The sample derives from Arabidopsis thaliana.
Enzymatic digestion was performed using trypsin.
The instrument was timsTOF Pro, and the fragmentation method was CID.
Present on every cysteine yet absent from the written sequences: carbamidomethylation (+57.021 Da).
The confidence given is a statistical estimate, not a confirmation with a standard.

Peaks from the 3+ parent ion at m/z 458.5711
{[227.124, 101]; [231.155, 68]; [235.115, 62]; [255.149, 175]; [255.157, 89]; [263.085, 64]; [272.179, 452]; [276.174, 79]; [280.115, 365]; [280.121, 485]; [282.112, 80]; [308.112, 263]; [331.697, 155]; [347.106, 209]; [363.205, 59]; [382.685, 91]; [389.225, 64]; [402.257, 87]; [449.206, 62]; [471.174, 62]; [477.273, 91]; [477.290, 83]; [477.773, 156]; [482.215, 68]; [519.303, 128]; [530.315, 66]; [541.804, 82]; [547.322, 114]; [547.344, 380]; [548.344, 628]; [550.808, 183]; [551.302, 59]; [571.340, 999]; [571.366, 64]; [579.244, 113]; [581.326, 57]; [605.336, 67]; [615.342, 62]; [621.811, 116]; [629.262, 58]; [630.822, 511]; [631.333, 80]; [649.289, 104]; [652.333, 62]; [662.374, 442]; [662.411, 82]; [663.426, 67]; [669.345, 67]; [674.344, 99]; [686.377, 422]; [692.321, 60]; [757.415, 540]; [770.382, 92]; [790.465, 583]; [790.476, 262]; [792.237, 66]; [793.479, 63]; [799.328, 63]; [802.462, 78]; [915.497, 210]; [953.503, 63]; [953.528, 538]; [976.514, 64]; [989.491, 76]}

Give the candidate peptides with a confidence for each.
#1 ICFYKDFKPR: 0.99

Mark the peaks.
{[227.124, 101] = ?; [231.155, 68] = ?; [235.115, 62] = ?; [255.149, 175] = y2-NH3; [255.157, 89] = ?; [263.085, 64] = ?; [272.179, 452] = y2; [276.174, 79] = ?; [280.115, 365] = ?; [280.121, 485] = ?; [282.112, 80] = ?; [308.112, 263] = ?; [331.697, 155] = ?; [347.106, 209] = ?; [363.205, 59] = ?; [382.685, 91] = ?; [389.225, 64] = ?; [402.257, 87] = ?; [449.206, 62] = ?; [471.174, 62] = int. CFY; [477.273, 91] = y7++; [477.290, 83] = ?; [477.773, 156] = ?; [482.215, 68] = ?; [519.303, 128] = int. KDFK; [530.315, 66] = y4-NH3; [541.804, 82] = y8-H2O++; [547.322, 114] = ?; [547.344, 380] = y4; [548.344, 628] = ?; [550.808, 183] = y8++; [551.302, 59] = ?; [571.340, 999] = ?; [571.366, 64] = ?; [579.244, 113] = ?; [581.326, 57] = ?; [605.336, 67] = ?; [615.342, 62] = ?; [621.811, 116] = y9-H2O++; [629.262, 58] = ?; [630.822, 511] = y9++; [631.333, 80] = ?; [649.289, 104] = ?; [652.333, 62] = ?; [662.374, 442] = y5; [662.411, 82] = ?; [663.426, 67] = ?; [669.345, 67] = ?; [674.344, 99] = ?; [686.377, 422] = ?; [692.321, 60] = ?; [757.415, 540] = ?; [770.382, 92] = ?; [790.465, 583] = y6; [790.476, 262] = ?; [792.237, 66] = ?; [793.479, 63] = ?; [799.328, 63] = ?; [802.462, 78] = ?; [915.497, 210] = ?; [953.503, 63] = ?; [953.528, 538] = y7; [976.514, 64] = ?; [989.491, 76] = ?}

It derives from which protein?
Ribonuclease 2 (RNS2, P42814), residues 208 to 217; it is shared, with other genes numbering 2.

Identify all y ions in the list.
y2, y4, y5, y6, y7, y8 and y9.